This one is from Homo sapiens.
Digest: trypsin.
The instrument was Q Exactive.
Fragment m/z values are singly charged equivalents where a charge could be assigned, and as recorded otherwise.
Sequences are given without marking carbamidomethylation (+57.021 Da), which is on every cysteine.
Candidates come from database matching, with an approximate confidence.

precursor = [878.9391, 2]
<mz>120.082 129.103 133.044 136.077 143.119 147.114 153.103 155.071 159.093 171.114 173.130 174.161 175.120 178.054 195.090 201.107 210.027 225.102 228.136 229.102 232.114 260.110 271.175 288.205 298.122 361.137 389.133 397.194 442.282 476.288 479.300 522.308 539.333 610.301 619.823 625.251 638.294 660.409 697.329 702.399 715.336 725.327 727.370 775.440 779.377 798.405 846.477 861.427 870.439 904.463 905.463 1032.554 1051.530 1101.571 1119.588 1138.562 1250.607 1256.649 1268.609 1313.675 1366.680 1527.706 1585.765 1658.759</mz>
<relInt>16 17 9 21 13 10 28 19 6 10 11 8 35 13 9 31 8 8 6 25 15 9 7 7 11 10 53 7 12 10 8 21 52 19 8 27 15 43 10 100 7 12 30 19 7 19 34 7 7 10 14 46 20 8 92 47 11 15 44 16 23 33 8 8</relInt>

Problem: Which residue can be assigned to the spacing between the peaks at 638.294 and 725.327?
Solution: A difference of 87.033 is observed; it matches serine (S), residue mass 87.032.

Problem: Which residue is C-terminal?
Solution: Arginine (R)

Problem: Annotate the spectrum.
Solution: 175.120 -> y1; 288.205 -> y2; 476.288 -> y4; 660.409 -> y6; 775.440 -> y7; 846.477 -> y8; 1032.554 -> y9; 1119.588 -> y10; 1256.649 -> y11; 1313.675 -> y12; 171.114 -> b2; 228.136 -> b3; 638.294 -> b7; 725.327 -> b8; 271.175 -> y2-NH3; 1101.571 -> y10-H2O; 619.823 -> y11-H2O²⁺; 153.103 -> b2-H2O; 143.119 -> a2; 610.301 -> a7; 697.329 -> a8; 159.093 -> Imm-W

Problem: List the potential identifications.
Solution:
  GLGDTGHSWADALSTIR | good, 90%

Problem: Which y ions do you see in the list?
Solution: y1, y2, y4, y6, y7, y8, y9, y10, y11 and y12.

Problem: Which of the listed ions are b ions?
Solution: b2, b3, b7 and b8.

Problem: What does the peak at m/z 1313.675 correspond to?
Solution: m/z 1313.675, ion y12, the last 12 residues (GHSWADALSTIR), charge 1+.